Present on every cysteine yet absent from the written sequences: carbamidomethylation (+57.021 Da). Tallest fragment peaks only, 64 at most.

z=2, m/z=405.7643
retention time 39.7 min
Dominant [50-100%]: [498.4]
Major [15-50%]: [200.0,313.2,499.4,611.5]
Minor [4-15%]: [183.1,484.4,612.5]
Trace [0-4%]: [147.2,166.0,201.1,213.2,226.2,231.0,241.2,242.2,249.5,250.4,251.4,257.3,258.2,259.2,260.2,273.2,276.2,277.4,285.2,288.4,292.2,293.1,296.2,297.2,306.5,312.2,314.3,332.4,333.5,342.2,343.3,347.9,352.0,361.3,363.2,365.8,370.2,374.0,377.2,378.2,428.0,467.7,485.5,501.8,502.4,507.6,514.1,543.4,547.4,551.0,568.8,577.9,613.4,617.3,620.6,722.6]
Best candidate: KAITHLK
ID confidence: 0.50
Not ruled out: AQIPILR, 0.15; something else, 0.35
The evidence is split between these peptides.
Fragment ions, taking the likeliest candidate: b2-NH3 = 183.1 | b2 = 200.0 | b3 = 313.2 | y4 = 498.4 | y4 isotope = 499.4 | y5 = 611.5 | y5 isotope = 612.5

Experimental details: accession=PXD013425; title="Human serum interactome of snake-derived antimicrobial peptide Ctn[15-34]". The specimen is from Homo sapiens. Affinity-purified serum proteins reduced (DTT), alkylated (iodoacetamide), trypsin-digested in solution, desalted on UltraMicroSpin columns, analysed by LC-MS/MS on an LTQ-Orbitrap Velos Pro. Protease for the digest: trypsin. Setup: LTQ Orbitrap Velos, CID. Fragment masses are of low resolution, good to about 0.5 m/z.